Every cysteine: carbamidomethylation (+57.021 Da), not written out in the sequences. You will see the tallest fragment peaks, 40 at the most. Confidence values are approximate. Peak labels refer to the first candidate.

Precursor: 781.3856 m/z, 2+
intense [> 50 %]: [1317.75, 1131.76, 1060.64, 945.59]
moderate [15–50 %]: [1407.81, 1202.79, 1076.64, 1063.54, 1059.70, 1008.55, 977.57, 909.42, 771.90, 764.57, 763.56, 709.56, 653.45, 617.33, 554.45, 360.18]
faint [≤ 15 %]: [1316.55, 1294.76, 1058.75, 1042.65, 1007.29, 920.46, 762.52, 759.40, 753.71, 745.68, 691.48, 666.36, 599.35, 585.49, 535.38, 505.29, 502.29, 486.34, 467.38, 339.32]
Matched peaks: {"y3": 339.32, "b3": 360.18, "y4": 467.38, "b5": 502.29, "y5": 554.45, "b6-H2O": 599.35, "b6": 617.33, "y6": 653.45, "b8": 909.42, "y8": 945.59, "b9": 1008.55, "y9-H2O": 1042.65, "y9": 1060.64, "y10": 1131.76, "y11": 1202.79, "b12": 1294.76, "y12": 1317.75, "b13": 1407.81}
Assignment: IMDAADYEVSQAIK(+8)
Conf.: 0.99
Also possible: none in contention
Bond coverage: 11 of 13
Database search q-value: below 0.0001
Source protein: 3-hexulose-6-phosphate synthase (SAV0570, Q99W39)
Protein positions: 62-75
Measured neutral mass: 1560.757 Da

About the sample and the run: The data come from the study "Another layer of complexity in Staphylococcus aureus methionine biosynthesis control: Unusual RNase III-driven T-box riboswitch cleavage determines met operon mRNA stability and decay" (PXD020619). Biological source: Staphylococcus aureus subsp. aureus str. Newman. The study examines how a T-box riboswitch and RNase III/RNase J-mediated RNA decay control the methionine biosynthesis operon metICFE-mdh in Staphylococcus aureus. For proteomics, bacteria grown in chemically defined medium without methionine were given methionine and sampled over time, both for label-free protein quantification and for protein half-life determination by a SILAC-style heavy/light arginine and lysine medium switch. The sample: strain: Newman; material: cells; medium: chemically defined medium without methionine; treatment: methionine addition after methionine deprivation; dose: 10 mM methionine. Proteins were subjected to digestion with trypsin. The fragment scans are low resolution (about ±0.5 m/z).